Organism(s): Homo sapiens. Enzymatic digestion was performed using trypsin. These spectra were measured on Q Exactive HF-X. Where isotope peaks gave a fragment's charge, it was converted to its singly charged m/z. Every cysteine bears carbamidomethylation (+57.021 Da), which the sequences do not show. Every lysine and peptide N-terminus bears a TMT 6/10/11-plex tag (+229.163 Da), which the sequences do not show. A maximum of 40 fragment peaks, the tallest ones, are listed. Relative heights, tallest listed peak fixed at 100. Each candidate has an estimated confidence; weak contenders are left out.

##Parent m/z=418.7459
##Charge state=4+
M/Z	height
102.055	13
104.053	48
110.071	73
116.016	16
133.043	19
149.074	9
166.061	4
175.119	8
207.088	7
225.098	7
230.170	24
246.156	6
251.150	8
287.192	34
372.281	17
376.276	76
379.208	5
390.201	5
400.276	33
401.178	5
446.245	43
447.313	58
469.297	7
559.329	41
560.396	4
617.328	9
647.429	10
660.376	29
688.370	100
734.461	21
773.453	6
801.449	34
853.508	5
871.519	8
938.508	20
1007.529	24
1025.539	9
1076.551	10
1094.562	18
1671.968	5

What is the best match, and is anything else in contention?
  GLCGAIHSSIAK (0.99)

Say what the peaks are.
688.37 [b5], 376.28 [y1], 110.07 [H immonium], 447.31 [y2], 801.45 [b6], 287.19 [b1], 400.28 [b2], 1007.53 [b8-18], 230.17 [whole tag], 734.46 [y5], 938.51 [b7], 133.04 [C(cam) immonium], 1094.56 [b9-18], 372.28 [a2], 647.43 [y4], 617.33 [b4], 1025.54 [b8], 871.52 [y6], 251.15 [internal IH], 225.10 [internal HS], 207.09 [internal HS-18], 773.45 [a6], 1671.97 [p], 853.51 [y6-18], 379.21 [internal GAIH], 560.40 [y3]